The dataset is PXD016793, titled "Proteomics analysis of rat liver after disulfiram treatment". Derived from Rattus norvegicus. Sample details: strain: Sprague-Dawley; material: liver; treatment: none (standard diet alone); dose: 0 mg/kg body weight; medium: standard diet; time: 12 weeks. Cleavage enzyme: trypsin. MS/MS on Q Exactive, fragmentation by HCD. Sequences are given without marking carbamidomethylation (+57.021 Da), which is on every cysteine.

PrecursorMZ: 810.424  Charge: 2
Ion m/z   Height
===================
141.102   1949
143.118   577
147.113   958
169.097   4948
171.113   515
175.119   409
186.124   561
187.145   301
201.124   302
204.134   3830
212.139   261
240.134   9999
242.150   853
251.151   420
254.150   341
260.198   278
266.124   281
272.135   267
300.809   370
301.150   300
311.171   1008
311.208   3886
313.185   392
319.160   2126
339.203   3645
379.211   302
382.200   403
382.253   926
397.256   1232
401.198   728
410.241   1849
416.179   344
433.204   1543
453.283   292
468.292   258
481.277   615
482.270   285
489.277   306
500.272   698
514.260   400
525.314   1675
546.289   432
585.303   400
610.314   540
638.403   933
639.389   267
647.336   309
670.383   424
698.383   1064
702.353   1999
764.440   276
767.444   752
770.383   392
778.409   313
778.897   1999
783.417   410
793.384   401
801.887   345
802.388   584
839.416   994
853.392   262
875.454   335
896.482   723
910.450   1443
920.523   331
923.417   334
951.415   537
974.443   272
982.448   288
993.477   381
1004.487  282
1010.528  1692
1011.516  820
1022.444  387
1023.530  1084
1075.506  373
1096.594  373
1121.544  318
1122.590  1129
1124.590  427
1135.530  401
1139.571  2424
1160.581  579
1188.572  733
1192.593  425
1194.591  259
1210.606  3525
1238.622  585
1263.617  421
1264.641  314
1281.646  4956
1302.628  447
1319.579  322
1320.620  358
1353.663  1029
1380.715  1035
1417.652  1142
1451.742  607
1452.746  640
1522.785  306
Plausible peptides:
1. PAAVAAENEEIGAHIK - firm, 99%
Modified residues: none; Chemical formula: C70H114N20O24; Backbone bonds with an ion: 15 of 15; Residues whose order the peaks leave open: none
Peak annotations: [(141.102, "a_2"), (143.118, "int(AV-CO)"), (147.113, "y_1"), (169.097, "b_2"), (171.113, "int(AV)"), (212.139, "a_3"), (240.134, "b_3"), (242.150, "int(AAV)"), (251.151, "int(HI)"), (260.198, "y_2"), (266.124, "int(GAH)"), (311.208, "a_4"), (313.185, "int(AAVA)"), (339.203, "b_4"), (379.211, "int(IGAH)"), (397.256, "y_3"), (410.241, "b_5"), (453.283, "a_6"), (468.292, "y_4"), (481.277, "b_6"), (525.314, "y_5"), (610.314, "b_7"), (638.403, "y_6"), (767.444, "y_7"), (896.482, "y_8"), (982.448, "b_10"), (1010.528, "y_9"), (1135.530, "b_12-NH3"), (1139.571, "y_10"), (1192.593, "y_11-H2O"), (1210.606, "y_11"), (1281.646, "y_12"), (1380.715, "y_13"), (1451.742, "y_14"), (1452.746, "y_14 iso1"), (1522.785, "y_15")]